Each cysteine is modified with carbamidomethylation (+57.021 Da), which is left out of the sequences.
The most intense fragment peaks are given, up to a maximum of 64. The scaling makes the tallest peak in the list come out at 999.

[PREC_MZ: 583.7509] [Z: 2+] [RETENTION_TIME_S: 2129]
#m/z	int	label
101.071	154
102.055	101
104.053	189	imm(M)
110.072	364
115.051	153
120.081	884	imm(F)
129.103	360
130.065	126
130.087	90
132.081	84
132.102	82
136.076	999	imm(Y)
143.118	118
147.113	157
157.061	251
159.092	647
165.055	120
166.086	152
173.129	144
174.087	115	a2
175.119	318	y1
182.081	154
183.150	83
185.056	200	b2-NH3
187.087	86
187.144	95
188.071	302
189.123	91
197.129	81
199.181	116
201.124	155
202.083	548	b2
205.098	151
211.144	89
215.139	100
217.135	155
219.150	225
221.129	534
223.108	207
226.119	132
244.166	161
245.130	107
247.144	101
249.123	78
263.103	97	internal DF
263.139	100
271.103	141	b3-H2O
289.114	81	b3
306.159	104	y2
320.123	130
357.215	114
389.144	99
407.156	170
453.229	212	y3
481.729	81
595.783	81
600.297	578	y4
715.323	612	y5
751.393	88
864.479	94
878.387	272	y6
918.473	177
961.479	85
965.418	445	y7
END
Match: SNSYDFFMR (99%)
Mods: none
Chemical formula: C52H71N13O16S
Precursor mass error: +0.9 ppm
Neutral mass: 1165.487 Da
Specificity: one end was not made by the enzyme

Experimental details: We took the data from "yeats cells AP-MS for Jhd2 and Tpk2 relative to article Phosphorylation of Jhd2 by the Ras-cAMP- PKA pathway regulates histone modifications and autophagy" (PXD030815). Sample source (organism): Saccharomyces cerevisiae. Conditions of this sample: material: affinity-purified protein complexes from cell lysate; medium: YPD rich medium; time: grown to OD600 1.0; extract: anti-FLAG or IgG bead affinity purification, on-bead trypsin digest. Protease used: trypsin. MS/MS on Q Exactive HF, fragmentation by HCD.